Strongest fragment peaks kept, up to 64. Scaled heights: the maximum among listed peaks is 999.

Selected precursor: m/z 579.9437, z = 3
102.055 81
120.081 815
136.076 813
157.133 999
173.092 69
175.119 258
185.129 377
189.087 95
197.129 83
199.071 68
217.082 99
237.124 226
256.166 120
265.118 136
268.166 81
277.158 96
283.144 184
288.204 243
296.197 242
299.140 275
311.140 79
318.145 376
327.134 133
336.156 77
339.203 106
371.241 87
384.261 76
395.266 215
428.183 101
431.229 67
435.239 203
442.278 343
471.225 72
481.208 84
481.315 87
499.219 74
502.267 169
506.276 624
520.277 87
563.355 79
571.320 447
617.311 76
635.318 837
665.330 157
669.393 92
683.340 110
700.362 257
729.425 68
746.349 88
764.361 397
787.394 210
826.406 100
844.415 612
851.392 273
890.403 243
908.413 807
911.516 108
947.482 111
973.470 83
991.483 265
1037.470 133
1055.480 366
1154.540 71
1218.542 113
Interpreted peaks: 175.119 y1+ +R; 288.204 y2+ +I; 435.239 y3+ +M[Oxidation]; 506.276 y4+ +A; 635.318 y5+ +E; 764.361 y6+ +E; 851.392 y7+ +S; 908.413 y8+ +G; 1055.480 y9+ +F; 1218.542 y10+ +Y; 185.129 b2+ +AL; 256.166 b3+ +A; 520.277 b5+ +TY; 683.340 b6+ +Y; 371.241 y3-CH4SO+; 442.278 y4-CH4SO+; 571.320 y5-CH4SO+; 617.311 y5-H2O+; 700.362 y6-CH4SO+; 746.349 y6-H2O+; 787.394 y7-CH4SO+; 844.415 y8-CH4SO+; 890.403 y8-H2O+; 991.483 y9-CH4SO+; 1037.470 y9-H2O+; 339.203 b4-H2O+; 502.267 b5-H2O+; 665.330 b6-H2O+; 157.133 a2+; 173.092 internal AT; 189.087 internal SE-CO; 199.071 internal SE-H2O; 217.082 internal SE; 237.124 internal TY-CO; 265.118 internal TY; 283.144 internal YF-CO; 299.140 internal YY-CO; 311.140 internal YF; 318.145 internal ATY-H2O; 327.134 internal YY; 336.156 internal ATY; 428.183 internal TYY; 499.219 internal ATYY; 102.055 Imm-E; 120.081 Imm-F; 136.076 Imm-Y
Sequence: ALATYYFGSEEAM[Oxidation]IR (confidence 0.99)
Theoretical neutral mass: 1736.8080 Da | Error: +0.7 ppm | Protein: Uncharacterized protein (KIW84_071019, A0A9D4VH92) | Protein's organism: Pisum sativum | Measured neutral mass: 1736.809 Da | Order not fixed by the main ion series: A1-L2, T4-Y5

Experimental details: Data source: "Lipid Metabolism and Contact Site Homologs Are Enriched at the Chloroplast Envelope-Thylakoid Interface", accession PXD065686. Organism of origin: Lathyrus oleraceus. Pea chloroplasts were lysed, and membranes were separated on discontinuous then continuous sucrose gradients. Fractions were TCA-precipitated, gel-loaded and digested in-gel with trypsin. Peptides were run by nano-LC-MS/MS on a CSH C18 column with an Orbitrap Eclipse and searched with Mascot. Sample details: material: chloroplast membrane fraction; extract: sucrose gradient membrane fraction, in-gel tryptic digest. enzyme=trypsin. The instrument in this experiment was Orbitrap Eclipse.